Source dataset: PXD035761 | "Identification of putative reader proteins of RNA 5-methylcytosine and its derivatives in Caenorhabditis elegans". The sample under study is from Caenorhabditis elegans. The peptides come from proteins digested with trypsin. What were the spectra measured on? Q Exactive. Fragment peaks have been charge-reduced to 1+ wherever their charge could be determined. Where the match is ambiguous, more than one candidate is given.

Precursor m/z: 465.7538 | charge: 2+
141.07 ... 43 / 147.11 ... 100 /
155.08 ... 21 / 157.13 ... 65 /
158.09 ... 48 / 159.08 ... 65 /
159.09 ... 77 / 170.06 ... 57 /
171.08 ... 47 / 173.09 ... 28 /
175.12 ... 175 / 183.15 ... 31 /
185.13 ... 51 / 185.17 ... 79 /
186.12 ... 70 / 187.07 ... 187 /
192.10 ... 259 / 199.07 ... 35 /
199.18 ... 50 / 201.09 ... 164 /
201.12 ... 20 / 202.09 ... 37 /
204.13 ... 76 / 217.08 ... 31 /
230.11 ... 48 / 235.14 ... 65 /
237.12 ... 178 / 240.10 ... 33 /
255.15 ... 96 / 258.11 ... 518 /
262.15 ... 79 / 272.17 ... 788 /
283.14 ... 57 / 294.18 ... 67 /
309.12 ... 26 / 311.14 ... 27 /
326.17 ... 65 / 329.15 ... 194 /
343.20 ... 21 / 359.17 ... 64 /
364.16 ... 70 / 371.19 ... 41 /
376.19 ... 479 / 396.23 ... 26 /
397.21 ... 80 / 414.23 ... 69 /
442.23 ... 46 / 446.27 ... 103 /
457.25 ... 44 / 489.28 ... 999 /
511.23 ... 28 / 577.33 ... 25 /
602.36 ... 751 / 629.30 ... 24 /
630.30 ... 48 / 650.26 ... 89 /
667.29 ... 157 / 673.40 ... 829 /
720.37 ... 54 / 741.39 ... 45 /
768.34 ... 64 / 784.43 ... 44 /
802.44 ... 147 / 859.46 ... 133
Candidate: AGEALINSR (prob. 99%)
Intensity explained: 62%
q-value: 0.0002
Protein's organism: Caenorhabditis elegans
Measured neutral mass: 929.493 Da
Order not fixed by the main ion series: none
Peak identities:
141.07 ... 43 n/a / 147.11 ... 100 n/a /
155.08 ... 21 n/a / 157.13 ... 65 int. AL-CO /
158.09 ... 48 y1-NH3 / 159.08 ... 65 int. GE-CO /
159.09 ... 77 n/a / 170.06 ... 57 n/a /
171.08 ... 47 n/a / 173.09 ... 28 int. EA-CO /
175.12 ... 175 y1 / 183.15 ... 31 n/a /
185.13 ... 51 int. AL / 185.17 ... 79 n/a /
186.12 ... 70 n/a / 187.07 ... 187 int. GE /
192.10 ... 259 n/a / 199.07 ... 35 n/a /
199.18 ... 50 n/a / 201.09 ... 164 int. EA /
201.12 ... 20 n/a / 202.09 ... 37 n/a /
204.13 ... 76 n/a / 217.08 ... 31 n/a /
230.11 ... 48 a3 / 235.14 ... 65 n/a /
237.12 ... 178 n/a / 240.10 ... 33 b3-H2O /
255.15 ... 96 n/a / 258.11 ... 518 b3 /
262.15 ... 79 y2 / 272.17 ... 788 n/a /
283.14 ... 57 n/a / 294.18 ... 67 n/a /
309.12 ... 26 n/a / 311.14 ... 27 b4-H2O /
326.17 ... 65 n/a / 329.15 ... 194 b4 /
343.20 ... 21 n/a / 359.17 ... 64 y3-NH3 /
364.16 ... 70 n/a / 371.19 ... 41 int. GEAL /
376.19 ... 479 y3 / 396.23 ... 26 n/a /
397.21 ... 80 n/a / 414.23 ... 69 a5 /
442.23 ... 46 b5 / 446.27 ... 103 n/a /
457.25 ... 44 parent-NH3(2+) / 489.28 ... 999 y4 /
511.23 ... 28 n/a / 577.33 ... 25 n/a /
602.36 ... 751 y5 / 629.30 ... 24 n/a /
630.30 ... 48 n/a / 650.26 ... 89 n/a /
667.29 ... 157 n/a / 673.40 ... 829 y6 /
720.37 ... 54 n/a / 741.39 ... 45 n/a /
768.34 ... 64 n/a / 784.43 ... 44 y7-H2O /
802.44 ... 147 y7 / 859.46 ... 133 y8